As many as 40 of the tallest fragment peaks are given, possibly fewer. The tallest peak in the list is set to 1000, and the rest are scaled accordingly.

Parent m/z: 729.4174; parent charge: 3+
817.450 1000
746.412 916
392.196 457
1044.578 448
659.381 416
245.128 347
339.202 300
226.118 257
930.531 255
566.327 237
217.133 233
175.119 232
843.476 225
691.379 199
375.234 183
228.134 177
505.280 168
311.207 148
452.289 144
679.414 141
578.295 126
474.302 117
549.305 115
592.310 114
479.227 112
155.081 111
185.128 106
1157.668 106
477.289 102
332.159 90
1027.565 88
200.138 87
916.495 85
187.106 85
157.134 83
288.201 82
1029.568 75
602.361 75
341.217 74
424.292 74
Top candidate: VSPFFIPGALINLASGQVSIR
Confidence: 0.99
Modified residues: none
Molecular formula: C102H164N26O27
Calculated mass: 2185.2259 Da
Precursor mass error: +2.0 ppm
Bond coverage: 15 of 20
Neutral mass: 2185.230 Da
Order not shown by the fragments: V1-S2, P3-F5, P7-A9
Fragment matches:
- 817.450: y8
- 746.412: y7
- 392.196: internal-PFF
- 1044.578: y10
- 659.381: y6
- 245.128: internal-PF
- 339.202: internal-IPGA
- 226.118: internal-PGA
- 930.531: y9
- 566.327: internal-PGALIN
- 217.133: internal-PF-CO
- 175.119: y1
- 691.379: b6
- 375.234: y3
- 228.134: internal-IN
- 505.280: internal-PFFI
- 578.295: b5
- 474.302: y4
- 479.227: internal-SPFF
- 155.081: internal-PG
- 185.128: internal-AL
- 1157.668: y11
- 332.159: internal-SPF
- 200.138: internal-IN-CO
- 916.495: b9
- 187.106: b2
- 157.134: internal-AL-CO
- 288.201: y2
- 1029.568: b10
- 602.361: y5
- 341.217: internal-LIN

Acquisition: The study's record names Alteromonas macleodii and Ruegeria pomeroyi DSS-3. Experimental condition: strain: DSS-3; material: cells; medium: glucose + acetate. Proteolysis: trypsin. The measurements were made on Orbitrap Fusion.